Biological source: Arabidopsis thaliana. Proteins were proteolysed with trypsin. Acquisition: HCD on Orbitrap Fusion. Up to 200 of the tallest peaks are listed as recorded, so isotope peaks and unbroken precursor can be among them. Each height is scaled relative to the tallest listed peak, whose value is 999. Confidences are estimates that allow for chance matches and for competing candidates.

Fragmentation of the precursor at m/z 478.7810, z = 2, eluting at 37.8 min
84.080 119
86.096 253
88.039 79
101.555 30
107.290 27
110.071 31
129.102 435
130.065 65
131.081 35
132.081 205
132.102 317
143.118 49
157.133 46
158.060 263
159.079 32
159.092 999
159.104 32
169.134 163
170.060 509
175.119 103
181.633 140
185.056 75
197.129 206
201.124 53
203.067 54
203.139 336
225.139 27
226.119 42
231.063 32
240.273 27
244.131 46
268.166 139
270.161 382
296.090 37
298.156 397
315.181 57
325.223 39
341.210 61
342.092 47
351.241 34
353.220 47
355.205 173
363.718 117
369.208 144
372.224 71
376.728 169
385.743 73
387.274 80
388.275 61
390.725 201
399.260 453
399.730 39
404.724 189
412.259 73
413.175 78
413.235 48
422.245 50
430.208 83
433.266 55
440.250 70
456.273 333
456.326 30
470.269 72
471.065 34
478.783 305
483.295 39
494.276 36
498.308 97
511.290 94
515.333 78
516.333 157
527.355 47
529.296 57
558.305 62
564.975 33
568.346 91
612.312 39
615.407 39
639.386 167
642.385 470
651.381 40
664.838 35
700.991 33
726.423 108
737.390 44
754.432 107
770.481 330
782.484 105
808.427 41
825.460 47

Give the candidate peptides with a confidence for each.
WKDKPVAL
Confidence: 98%

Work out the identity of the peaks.
159.092 imm W, 642.385 y6, 399.260 y4, 298.156 b2-NH3, 203.139 y2, 770.481 y7, 132.102 y1, 478.783 prec^2, 86.096 imm L/I, 197.129 int PV, 404.724 b7-NH3^2, 169.134 int PV-CO, 369.208 b6-NH3^2, 268.166 int PVA, 84.080 imm K-NH3, 754.432 b6, 430.208 b3, 88.039 imm D, 385.743 y7^2, 470.269 prec-NH3^2, 372.224 int KDK, 440.250 int DKPV, 558.305 b4, 315.181 b2, 413.235 b7^2, 527.355 y5, 825.460 b7, 244.131 int KD, 737.390 b6-NH3, 808.427 b7-NH3, 325.223 int KPV

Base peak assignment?
m/z 159.092, ion imm W, the immonium ion of tryptophan.

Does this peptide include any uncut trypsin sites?
1, after K2.